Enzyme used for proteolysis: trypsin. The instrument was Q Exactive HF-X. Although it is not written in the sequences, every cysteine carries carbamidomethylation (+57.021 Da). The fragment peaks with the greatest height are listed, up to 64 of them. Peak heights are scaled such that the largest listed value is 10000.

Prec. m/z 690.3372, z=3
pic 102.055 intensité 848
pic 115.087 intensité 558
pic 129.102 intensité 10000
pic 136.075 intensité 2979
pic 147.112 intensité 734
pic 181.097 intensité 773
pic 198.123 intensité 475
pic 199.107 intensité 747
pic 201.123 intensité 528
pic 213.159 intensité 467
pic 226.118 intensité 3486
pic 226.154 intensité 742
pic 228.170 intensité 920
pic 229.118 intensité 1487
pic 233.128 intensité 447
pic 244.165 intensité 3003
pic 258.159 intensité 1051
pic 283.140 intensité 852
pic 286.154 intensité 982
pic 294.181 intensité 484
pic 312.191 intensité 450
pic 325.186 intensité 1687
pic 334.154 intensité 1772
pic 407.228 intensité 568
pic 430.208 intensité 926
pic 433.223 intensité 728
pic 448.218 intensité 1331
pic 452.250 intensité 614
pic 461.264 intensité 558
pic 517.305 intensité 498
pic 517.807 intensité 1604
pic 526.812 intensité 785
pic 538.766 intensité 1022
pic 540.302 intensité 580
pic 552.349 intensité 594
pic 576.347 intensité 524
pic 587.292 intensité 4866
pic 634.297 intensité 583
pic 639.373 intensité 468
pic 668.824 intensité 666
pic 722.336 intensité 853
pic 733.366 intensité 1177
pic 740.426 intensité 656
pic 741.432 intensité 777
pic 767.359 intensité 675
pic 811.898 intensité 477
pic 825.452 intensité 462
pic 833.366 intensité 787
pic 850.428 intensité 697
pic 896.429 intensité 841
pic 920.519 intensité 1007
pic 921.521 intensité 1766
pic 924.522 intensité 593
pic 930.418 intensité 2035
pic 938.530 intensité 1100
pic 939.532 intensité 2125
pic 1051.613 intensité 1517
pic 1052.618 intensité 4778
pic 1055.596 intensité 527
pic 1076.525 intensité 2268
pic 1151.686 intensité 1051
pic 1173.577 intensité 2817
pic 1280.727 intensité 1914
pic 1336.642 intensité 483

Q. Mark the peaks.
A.
- 147.11: y1 +K
- 244.17: y2 +P
- 407.23: y3 +Y
- 722.34: y6 +GEE
- 850.43: y7 +K
- 1076.53: y9 +PE
- 538.77: y9^2
- 1173.58: y10 +P
- 587.29: y10^2
- 1336.64: y11 +Y
- 668.82: y11^2
- 448.22: b4
- 634.30: b5 +W
- 733.37: b6 +V
- 896.43: b7 +Y
- 129.10: y1-H2O
- 226.15: y2-H2O
- 283.14: b3-H2O
- 430.21: b4-H2O
- 433.22: FWV internal
- 452.25: PPEK internal
- 102.06: imm E
- 136.08: imm Y

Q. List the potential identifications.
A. GDKFWVYPPEKGEEYPK
Certainty: 99%

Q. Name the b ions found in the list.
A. b4, b5, b6 and b7.

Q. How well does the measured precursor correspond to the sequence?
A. The m/z calculates to 690.3387, so the error is -2.1 ppm.

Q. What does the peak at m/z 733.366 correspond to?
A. For m/z 733.366, the assignment is b6: the first 6 residues (GDKFWV), charge 1+.

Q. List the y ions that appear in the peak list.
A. y1, y2, y3, y6, y7, y9, y10 and y11.